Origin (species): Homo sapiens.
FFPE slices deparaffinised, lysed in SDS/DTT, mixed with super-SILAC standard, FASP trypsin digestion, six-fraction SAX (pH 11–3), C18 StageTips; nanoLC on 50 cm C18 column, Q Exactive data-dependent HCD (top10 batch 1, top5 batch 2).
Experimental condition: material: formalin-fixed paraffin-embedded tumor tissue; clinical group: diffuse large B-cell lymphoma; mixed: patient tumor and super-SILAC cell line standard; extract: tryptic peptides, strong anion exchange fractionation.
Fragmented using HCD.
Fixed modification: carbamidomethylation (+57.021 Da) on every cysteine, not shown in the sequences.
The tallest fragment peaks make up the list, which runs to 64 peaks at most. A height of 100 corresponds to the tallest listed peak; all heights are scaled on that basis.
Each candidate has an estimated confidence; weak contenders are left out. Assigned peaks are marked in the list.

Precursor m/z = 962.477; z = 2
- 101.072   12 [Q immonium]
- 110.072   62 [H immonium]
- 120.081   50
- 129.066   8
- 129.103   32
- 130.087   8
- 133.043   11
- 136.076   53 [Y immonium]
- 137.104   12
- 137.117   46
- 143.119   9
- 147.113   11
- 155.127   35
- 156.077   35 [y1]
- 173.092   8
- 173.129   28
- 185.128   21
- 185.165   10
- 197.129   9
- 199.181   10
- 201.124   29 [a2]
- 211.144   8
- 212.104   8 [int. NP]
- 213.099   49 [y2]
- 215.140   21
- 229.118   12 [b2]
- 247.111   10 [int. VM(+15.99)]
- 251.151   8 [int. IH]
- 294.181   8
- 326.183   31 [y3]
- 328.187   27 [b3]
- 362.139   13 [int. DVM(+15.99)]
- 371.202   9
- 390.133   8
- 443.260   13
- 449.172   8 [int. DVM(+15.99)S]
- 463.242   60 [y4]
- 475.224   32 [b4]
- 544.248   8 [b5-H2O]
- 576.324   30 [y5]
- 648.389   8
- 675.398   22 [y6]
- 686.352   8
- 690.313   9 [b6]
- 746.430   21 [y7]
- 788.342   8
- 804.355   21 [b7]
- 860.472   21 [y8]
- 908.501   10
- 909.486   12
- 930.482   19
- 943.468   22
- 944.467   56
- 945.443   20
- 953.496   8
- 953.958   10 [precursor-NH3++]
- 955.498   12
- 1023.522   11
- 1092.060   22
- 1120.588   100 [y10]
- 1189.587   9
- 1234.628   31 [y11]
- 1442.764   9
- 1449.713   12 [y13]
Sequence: LDVM(+15.99)SQNPYNAVIHLGH (0.99)
Intensity explained: 55%
Cleavages seen: 13 of 16
Protein: WD repeat-containing protein 46 (WDR46, O15213)
Position in protein: 320-336
Taxon: Homo sapiens
Order not shown by the fragments: L1-D2, S5-Q6, P8-Y9